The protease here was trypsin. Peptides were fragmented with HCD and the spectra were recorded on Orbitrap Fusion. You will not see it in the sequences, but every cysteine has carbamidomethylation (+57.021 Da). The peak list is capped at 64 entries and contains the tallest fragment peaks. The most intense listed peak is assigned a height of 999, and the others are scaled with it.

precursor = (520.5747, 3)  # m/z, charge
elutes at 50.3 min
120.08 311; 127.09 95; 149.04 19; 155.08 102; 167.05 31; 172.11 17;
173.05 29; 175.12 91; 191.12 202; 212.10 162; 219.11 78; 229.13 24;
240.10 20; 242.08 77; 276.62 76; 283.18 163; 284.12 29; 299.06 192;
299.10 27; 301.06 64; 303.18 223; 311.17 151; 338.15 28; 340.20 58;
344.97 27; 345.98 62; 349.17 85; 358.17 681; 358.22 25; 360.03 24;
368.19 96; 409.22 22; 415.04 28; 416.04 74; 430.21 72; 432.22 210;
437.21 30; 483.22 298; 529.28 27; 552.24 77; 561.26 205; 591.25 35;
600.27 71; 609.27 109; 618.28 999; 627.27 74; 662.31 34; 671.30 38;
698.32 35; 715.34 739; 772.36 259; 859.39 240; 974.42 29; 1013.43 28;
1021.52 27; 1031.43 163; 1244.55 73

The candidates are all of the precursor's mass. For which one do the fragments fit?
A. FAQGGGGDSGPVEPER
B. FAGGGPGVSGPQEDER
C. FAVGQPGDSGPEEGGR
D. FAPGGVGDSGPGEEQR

Best fit: D
Compare the matched b and y ions: 3 for A, 3 for B, 5 for C and 16 for D.

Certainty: 0.99
Interpreted peaks:
* 175.12 = y1 +R
* 303.18 = y2 +Q
* 432.22 = y3 +E
* 561.26 = y4 +E
* 618.28 = y5 +G
* 715.34 = y6 +P
* 358.17 = y6^2+
* 772.36 = y7 +G
* 859.39 = y8 +S
* 974.42 = y9 +D
* 1031.43 = y10 +G
* 1244.55 = y13 +GGV
* 671.30 = y14^2+ +P
* 219.11 = b2 +FA
* 430.21 = b5 +PGG
* 529.28 = b6 +V
* 600.27 = y5-H2O
* 698.32 = y6-NH3
* 349.17 = y6-H2O^2+
* 1013.43 = y10-H2O
* 662.31 = y14-H2O^2+
* 191.12 = a2
* 127.09 = PG-CO internal
* 155.08 = PG internal
* 173.05 = GD internal
* 212.10 = PGG internal
* 284.12 = PGE internal
* 311.17 = PGGV internal
* 368.19 = PGGVG internal
* 483.22 = PGGVGD internal
* 120.08 = Imm-F